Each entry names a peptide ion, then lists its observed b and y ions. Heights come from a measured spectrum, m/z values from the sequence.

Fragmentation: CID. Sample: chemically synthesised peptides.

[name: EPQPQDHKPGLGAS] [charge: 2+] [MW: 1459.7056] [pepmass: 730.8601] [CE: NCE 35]
mz	Height	annotation
227.1026	3	b2+
234.1084	1	y3+
315.1845	1	y7++
347.1925	1	y4+
355.1612	3	b3+
383.7140	1	y8++
404.2140	2	y5+
441.2274	2	y9++
452.2140	2	b4+
480.7303	1	b8++
501.2667	74	y6+
505.2567	2	y10++
529.2567	3	b9++
553.7831	71	y11++
580.2725	2	b5+
614.3094	2	b11++
617.8124	11	y12++
629.3617	22	y7+
642.8202	7	b12++
666.3387	100	y13++
678.3387	33	b13++
695.2995	20	b6+
766.4206	64	y8+
832.3584	7	b7+
881.4476	9	y9+
960.4534	8	b8+
1009.5061	3	y10+
1057.5061	1	b9+
1106.5588	37	y11+
1114.5276	1	b10+
1227.6117	1	b11+
1234.6174	1	y12+
1331.6703	1	y13+

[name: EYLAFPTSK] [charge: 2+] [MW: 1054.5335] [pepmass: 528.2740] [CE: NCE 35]
mz	Height	annotation
234.1448	1	y2+
290.1605	1	y5++
293.1132	6	b2+
325.6790	1	y6++
335.1925	1	y3+
382.2211	7	y7++
406.1973	5	b3+
432.2453	94	y4+
463.7527	1	y8++
477.2344	5	b4+
579.3137	100	y5+
624.3028	4	b5+
650.3508	32	y6+
721.3555	1	b6+
763.4349	15	y7+
822.4033	1	b7+
909.4352	1	b8+
926.4982	1	y8+

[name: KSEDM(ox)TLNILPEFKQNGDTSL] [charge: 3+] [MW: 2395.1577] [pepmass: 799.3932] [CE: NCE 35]
mz	Height	annotation
304.1232	1	b5++
320.1816	3	y3+
345.1768	3	b3+
411.1891	6	b7++
435.2086	4	y4+
460.2038	4	b4+
468.2106	6	b8++
492.2300	10	y5+
505.2511	2	y9++
524.7526	39	b9++
581.2946	48	b10++
606.2729	10	y6+
607.2392	8	b5+
618.2988	100	y11++
674.8408	16	y12++
694.3423	16	b12++
708.2869	12	b6+
731.3828	11	y13++
734.3315	53	y7+
767.8765	45	b13++
788.4043	8	y14++
821.3710	6	b7+
831.9240	12	b14++
862.4265	12	y8+
895.4702	8	y16++
895.9533	8	b15++
935.4139	10	b8+
952.9747	8	b16++
968.9879	6	y17++
981.4855	8	b17++
1009.4949	9	y9+
1026.5013	8	y18++
1038.9989	22	b18++
1048.4979	33	b9+
1089.5228	35	b19++
1134.5387	25	y20++
1138.5375	5	y10+
1161.5820	50	b10+
1235.5902	70	y11+
1258.6348	1	b11+
1348.6743	3	y12+
1387.6774	2	b12+
1790.8993	1	b15+

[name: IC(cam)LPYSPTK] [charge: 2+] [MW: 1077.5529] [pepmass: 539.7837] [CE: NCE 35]
mz	Height	annotation
248.1605	1	y2+
274.1220	39	b2+
345.2133	3	y3+
346.6843	1	y6++
387.2061	36	b3+
403.2263	1	y7++
432.2453	3	y4+
483.2417	4	y8++
484.2588	1	b4+
595.3086	1	y5+
647.3221	1	b5+
692.3614	100	y6+
734.3542	2	b6+
805.4454	74	y7+
831.4069	1	b7+
932.4546	6	b8+
965.4761	5	y8+

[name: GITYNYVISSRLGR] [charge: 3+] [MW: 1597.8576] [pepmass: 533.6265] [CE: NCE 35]
mz	Height	annotation
171.1128	3	b2+
173.1159	2	y3++
175.1190	1	y1+
232.1404	1	y2+
251.1664	1	y4++
272.1605	2	b3+
294.6824	1	y5++
338.1985	2	y6++
345.2245	1	y3+
394.7405	1	y7++
435.2238	1	b4+
444.2747	2	y8++
501.3256	1	y4+
582.8278	8	y10++
627.8275	1	b11++
664.3595	9	y11++
684.3695	1	b12++
712.3301	1	b6+
712.8802	1	b13++
714.8834	100	y12++
771.4254	1	y13++
811.3985	1	b7+
924.4825	1	b8+
1011.5146	1	b9+

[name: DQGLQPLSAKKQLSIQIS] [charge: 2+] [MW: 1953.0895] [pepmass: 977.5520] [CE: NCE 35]
mz	Height	annotation
301.1143	15	b3+
347.1925	4	y3+
414.1983	18	b4+
460.2766	2	y4+
542.2569	19	b5+
547.3086	3	y5+
558.3428	1	y10++
583.8300	2	b11++
639.3097	2	b6+
658.4008	2	y12++
660.3926	3	y6+
704.4014	8	b13++
706.9272	11	y13++
747.9174	5	b14++
752.3937	13	b7+
770.9565	7	y14++
788.4512	8	y7+
804.4594	25	b15++
827.4985	10	y15++
839.4258	13	b8+
856.0093	14	y16++
868.4887	44	b16++
916.5462	47	y8+
920.0386	95	y17++
925.0307	100	b17++
1038.5579	5	b10+
1044.6411	12	y9+
1115.6783	13	y10+
1166.6528	14	b11+
1202.7103	17	y11+
1294.7114	9	b12+
1315.7944	3	y12+
1407.7954	27	b13+
1412.8472	61	y13+
1494.8275	8	b14+
1540.9058	3	y14+
1607.9115	19	b15+
1653.9897	1	y15+
1711.0112	1	y16+
1735.9701	1	b16+

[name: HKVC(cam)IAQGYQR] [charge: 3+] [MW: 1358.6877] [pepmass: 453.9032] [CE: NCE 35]
mz	Height	annotation
133.5842	1	b2++
152.0924	1	y2++
175.1190	5	y1+
183.1184	2	b3++
233.6241	2	y3++
262.1348	2	y4++
263.1338	1	b4++
266.1612	3	b2+
303.1775	7	y2+
319.6758	17	b5++
326.1641	7	y5++
355.1943	26	b6++
361.6826	12	y6++
365.2296	7	b3+
418.2247	17	y7++
419.2236	20	b7++
447.7343	2	b8++
466.2408	13	y3+
498.2400	2	y8++
523.2623	100	y4+
525.2602	6	b4+
529.2660	4	b9++
547.7742	3	y9++
593.2953	4	b10++
611.8217	5	y10++
638.3443	9	b5+
651.3209	80	y5+
709.3814	11	b6+
722.3580	25	y6+
835.4421	2	y7+
837.4399	1	b7+
894.4614	1	b8+
995.4727	1	y8+
1057.5248	1	b9+
1094.5411	1	y9+

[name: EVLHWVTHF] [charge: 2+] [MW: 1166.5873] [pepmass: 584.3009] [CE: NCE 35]
mz	Height	annotation
166.0863	5	y1+
229.1183	9	b2+
240.1343	2	b4++
252.1343	1	y4++
303.1452	10	y2+
333.1739	2	b5++
342.2024	1	b3+
345.1739	1	y5++
404.1928	14	y3+
413.7034	32	y6++
433.2320	6	b7++
470.2454	37	y7++
479.2613	19	b4+
501.7614	100	b8++
503.2613	16	y4+
519.7796	22	y8++
665.3406	12	b5+
689.3406	31	y5+
764.4090	11	b6+
826.3995	13	y6+
865.4567	11	b7+
939.4835	9	y7+
1002.5156	16	b8+
1038.5520	1	y8+

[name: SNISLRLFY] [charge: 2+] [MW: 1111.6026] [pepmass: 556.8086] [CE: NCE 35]
mz	Height	annotation
182.0812	24	y1+
202.0822	34	b2+
315.1663	22	b3+
329.1496	25	y2+
356.2130	1	y5++
392.7374	1	b7++
402.1983	8	b4+
442.2336	9	y3+
456.2711	9	y7++
466.2716	49	b8++
513.2925	1	y8++
515.2824	4	b5+
598.3348	23	y4+
671.3835	20	b6+
711.4188	21	y5+
784.4676	39	b7+
798.4509	99	y6+
911.5349	29	y7+
931.5359	100	b8+
1025.5779	1	y8+

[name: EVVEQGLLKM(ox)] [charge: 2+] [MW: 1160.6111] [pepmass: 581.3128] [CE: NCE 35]
mz	Height	annotation
166.0532	14	y1+
229.1183	32	b2+
289.1725	1	y5++
294.1482	100	y2+
328.1867	9	b3+
353.2018	3	y6++
407.2323	82	y3+
417.7231	16	y7++
457.2293	9	b4+
467.2573	49	y8++
498.7899	5	b9++
516.7916	3	y9++
520.3163	15	y4+
577.3378	1	y5+
585.2878	1	b5+
642.3093	4	b6+
705.3964	42	y6+
755.3934	24	b7+
834.4390	64	y7+
868.4775	76	b8+
933.5074	44	y8+
996.5724	69	b9+
1032.5758	1	y9+

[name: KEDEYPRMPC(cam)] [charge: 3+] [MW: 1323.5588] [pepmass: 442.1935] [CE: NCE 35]
mz	Height	annotation
179.0485	78	y1+
187.0895	1	b3++
251.6108	2	b4++
258.1448	6	b2+
276.1013	32	y2+
282.1251	1	y4++
330.6515	100	y5++
333.1425	9	b5++
373.1718	3	b3+
381.6689	3	b6++
407.1417	30	y3+
412.1831	11	y6++
459.7194	22	b7++
502.2144	81	b4+
525.2397	93	b8++
534.2179	3	y8++
563.2429	15	y4+
573.7661	80	b9++
598.7392	13	y9++
660.2956	86	y5+
665.2777	44	b5+
762.3304	1	b6+
823.3589	1	y6+